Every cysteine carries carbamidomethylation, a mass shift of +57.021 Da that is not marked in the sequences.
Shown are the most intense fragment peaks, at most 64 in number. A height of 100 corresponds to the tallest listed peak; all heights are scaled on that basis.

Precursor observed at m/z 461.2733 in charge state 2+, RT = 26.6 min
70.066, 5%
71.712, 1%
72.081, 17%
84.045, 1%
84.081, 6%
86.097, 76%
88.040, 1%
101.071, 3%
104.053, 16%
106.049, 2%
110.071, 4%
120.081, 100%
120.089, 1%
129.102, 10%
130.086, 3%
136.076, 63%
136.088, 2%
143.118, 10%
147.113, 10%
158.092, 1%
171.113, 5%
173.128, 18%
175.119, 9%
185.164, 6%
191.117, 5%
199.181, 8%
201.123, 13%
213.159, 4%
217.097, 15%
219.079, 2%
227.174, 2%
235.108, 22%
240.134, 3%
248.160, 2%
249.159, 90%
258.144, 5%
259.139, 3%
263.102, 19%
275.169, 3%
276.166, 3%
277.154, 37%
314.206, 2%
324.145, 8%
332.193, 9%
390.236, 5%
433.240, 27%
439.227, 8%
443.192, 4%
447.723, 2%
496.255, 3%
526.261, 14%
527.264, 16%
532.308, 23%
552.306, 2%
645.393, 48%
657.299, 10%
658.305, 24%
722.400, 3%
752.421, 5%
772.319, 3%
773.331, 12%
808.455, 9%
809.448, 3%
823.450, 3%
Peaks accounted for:
72.081 imm V
84.045 imm Q-NH3
84.081 imm K-NH3
86.097 imm L/I
101.071 imm Q
129.102 y1-H2O
130.086 y1-NH3
136.076 imm Y
147.113 y1
173.128 int(VT-CO)
185.164 int(LV-CO)
201.123 int(VT)
213.159 int(LV)
249.159 a2
258.144 y2-NH3
275.169 y2
277.154 b2
314.206 int(LVT)
332.193 y3
390.236 b3
433.240 y4
532.308 y5
645.393 y6
808.455 y7
Leading candidate: LYLVTGQK [0.99]
Modifications: none; Calculated mass: 920.5331 Da; Intensity explained: 57%; Cleavages seen: 7 of 7; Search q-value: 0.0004; From protein: Uncharacterized protein (PSYICH_LOCUS2528, A0A9P0G8X2); Residues: 79-86; Protein's organism: Psylliodes chrysocephalus; Order not fixed by the main ion series: none

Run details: Organism of origin: Psylliodes chrysocephalus. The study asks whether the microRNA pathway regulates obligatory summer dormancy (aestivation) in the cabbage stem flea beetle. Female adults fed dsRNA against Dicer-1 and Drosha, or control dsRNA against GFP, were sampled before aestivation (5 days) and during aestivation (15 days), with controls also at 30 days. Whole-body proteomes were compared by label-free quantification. Conditions of this sample: material: whole body, adult females (pool of 4). Protein cleavage by trypsin. Which instrument and fragmentation? Q Exactive and HCD.